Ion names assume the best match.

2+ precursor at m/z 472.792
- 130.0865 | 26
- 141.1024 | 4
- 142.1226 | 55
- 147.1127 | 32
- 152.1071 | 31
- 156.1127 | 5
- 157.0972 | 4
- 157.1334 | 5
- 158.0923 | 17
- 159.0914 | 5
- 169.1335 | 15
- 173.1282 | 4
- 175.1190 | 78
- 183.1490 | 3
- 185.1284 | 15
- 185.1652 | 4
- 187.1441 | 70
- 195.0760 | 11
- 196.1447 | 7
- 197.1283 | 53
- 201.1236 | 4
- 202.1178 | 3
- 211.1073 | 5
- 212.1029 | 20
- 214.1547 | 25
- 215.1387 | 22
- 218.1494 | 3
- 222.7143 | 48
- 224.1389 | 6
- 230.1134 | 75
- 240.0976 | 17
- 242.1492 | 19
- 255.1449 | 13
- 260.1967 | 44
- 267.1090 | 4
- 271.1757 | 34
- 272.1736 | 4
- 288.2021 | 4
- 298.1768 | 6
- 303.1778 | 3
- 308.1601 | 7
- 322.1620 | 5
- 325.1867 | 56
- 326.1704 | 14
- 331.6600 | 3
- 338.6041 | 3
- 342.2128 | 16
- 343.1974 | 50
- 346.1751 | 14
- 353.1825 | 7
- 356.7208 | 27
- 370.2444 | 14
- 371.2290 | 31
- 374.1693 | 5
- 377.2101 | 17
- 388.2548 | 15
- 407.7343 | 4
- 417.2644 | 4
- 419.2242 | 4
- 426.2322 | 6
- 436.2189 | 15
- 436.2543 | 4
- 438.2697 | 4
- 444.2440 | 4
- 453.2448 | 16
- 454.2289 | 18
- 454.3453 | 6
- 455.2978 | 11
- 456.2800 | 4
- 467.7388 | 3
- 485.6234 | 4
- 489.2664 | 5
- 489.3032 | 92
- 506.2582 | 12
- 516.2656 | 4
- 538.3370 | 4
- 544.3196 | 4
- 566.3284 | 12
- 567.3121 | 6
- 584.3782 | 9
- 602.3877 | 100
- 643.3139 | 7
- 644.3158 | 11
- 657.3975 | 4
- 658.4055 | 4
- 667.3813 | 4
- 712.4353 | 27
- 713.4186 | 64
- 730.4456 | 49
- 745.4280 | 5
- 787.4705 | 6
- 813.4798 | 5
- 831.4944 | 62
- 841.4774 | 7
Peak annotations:
147.1127	y(1)
260.1967	y(2)
388.2548	y(3)
489.3032	y(4)
602.3877	y(5)
730.4456	y(6)
831.4944	y(7)
215.1387	b(2)
343.1974	b(3)
456.2800	b(4)
130.0865	y(1)-17
370.2444	y(3)-18
371.2290	y(3)-17
584.3782	y(5)-18
712.4353	y(6)-18
713.4186	y(6)-17
356.7208	y(6)-18^2
813.4798	y(7)-18
407.7343	y(7)-17^2
197.1283	b(2)-18
325.1867	b(3)-18
326.1704	b(3)-17
438.2697	b(4)-18
667.3813	b(6)-18
187.1441	a(2)
202.1178	int. TQ-28
212.1029	int. TQ-18
214.1547	int. QL-28
230.1134	int. TQ
242.1492	int. QL
444.2440	int. TQLT
Peptide call: LTQLTQLK (99%)
PTMs: none; Formula: C42H77N11O13; Monoisotopic mass: 943.5702 Da; Matched intensity: 60%; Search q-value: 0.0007; Source protein: DNA-damage-repair/toleration protein DRT100 family (KK1_046384, A0A151QRF6); Protein positions: 127-134; Precursor neutral mass: 943.569 Da

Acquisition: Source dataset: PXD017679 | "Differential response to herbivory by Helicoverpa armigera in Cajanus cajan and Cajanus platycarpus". The origin of the sample is Cajanus cajan. Sample conditions: material: leaf. The peptides result from digestion with trypsin. Instrument = Q Exactive HF.